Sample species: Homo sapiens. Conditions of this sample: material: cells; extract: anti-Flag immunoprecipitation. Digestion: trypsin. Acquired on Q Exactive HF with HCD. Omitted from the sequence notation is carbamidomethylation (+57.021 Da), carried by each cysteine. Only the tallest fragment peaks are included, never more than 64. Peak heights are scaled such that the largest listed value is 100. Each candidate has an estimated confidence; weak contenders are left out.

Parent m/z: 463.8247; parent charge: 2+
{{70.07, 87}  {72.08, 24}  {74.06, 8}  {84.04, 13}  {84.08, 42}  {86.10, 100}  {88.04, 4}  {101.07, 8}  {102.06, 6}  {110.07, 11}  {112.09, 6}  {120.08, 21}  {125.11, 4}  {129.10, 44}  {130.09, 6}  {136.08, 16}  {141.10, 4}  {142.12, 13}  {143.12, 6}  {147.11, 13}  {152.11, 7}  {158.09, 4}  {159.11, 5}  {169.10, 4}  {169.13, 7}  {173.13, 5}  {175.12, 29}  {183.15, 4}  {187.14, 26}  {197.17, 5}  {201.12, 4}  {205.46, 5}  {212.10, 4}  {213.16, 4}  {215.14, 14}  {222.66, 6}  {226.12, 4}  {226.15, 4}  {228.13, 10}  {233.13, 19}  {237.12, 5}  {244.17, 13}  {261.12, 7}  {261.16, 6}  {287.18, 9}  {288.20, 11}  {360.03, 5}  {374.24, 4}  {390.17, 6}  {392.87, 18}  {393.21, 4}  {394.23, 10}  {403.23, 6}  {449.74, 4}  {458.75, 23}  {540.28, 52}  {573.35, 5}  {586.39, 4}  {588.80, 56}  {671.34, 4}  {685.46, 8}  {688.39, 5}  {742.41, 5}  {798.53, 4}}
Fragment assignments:
147.11  y1
261.16  y2
374.24  y3
586.39  y5
685.46  y6
129.10  y1-H2O
130.09  y1-NH3
72.08  imm(V)
84.08  imm(K-NH3)
86.10  imm(L/I)
Putative peptide: KLVLVLNK
How sure: very strong
PTMs: none
Calculated mass: 925.6324 Da
Precursor mass error: +2.6 ppm
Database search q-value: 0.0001
Protein match: Guanine nucleotide-binding protein-like 3-like protein (GNL3L, Q9NVN8)
Residues: 167-174
Taxon: Homo sapiens
Order not shown by the fragments: K1-L2, L4-V5